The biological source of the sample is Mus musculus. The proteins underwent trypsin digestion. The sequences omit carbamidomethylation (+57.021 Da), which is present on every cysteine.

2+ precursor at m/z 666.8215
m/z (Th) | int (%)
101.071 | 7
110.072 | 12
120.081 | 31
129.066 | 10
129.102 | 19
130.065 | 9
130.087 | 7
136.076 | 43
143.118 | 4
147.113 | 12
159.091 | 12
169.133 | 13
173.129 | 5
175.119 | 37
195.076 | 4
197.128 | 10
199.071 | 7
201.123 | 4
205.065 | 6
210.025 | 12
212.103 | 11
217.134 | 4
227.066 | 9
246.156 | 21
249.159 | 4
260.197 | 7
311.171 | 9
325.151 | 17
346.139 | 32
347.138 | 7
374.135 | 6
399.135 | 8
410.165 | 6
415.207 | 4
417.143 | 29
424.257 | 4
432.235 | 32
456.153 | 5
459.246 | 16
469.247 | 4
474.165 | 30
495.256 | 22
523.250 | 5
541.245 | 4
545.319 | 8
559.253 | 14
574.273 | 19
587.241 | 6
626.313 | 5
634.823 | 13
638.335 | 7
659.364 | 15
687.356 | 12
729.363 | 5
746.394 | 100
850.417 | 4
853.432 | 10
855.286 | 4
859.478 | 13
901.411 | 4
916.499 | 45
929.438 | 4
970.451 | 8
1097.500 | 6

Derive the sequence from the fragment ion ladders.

The precursor's neutral mass is 1331.628 Da, given m/z 666.8215 and charge 2+.

Series: y; read from: C-terminus; start: water plus a proton (19.018):
y1 175.119: +156.101 = R
y2 246.156: +71.037 = A
y3 432.235: +186.079 = W
y4 545.319: +113.084 = L/I
y5 659.364: +114.045 = N
y6 746.394: +87.030 = S
y7 859.478: +113.084 = L/I
y8 916.499: +57.021 = G
Taking the last y ion from MH+ leaves 416.14 = unidentified residues

b ladder from the N-terminus, baseline proton = 1.007:
b? 417.143: +416.136 = unidentified residues
b? 474.165: +57.022 = G
b? 901.411: +427.246 = unidentified residues
How far from the last b ion to MH+ minus water? 413.21 = unidentified residues

These steps get as far as <gap 416.136>GLSNLWAR, leaving the gaps open. L = Leu or Ile.

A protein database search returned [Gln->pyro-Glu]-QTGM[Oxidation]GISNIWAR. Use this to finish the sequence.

[Gln->pyro-Glu]-QTGM[Oxidation] weighs 416.137, for the gap of 416.136.
Whole peptide: calculated 1331.629 Da, measured 1331.628.

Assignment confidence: firm
Fragment matches:
y1 175.119
y2 246.156
y3 432.235
y4 545.319
y5 659.364
y6 746.394
y7 859.478
y8 916.499
b4 417.143
b5 474.165
b9 901.411
y3-NH3 415.207
y6-NH3 729.363
b2-H2O 195.076
b4-H2O 399.135
b5-CH4SO 410.165
b5-H2O 456.153
b6-CH4SO 523.250
precursor-CH4SO^2 634.823
int(IS-CO) 173.129
int(IS) 201.123
int(GM[Oxidation]) 205.065
imm(Q) 101.071
imm(W) 159.091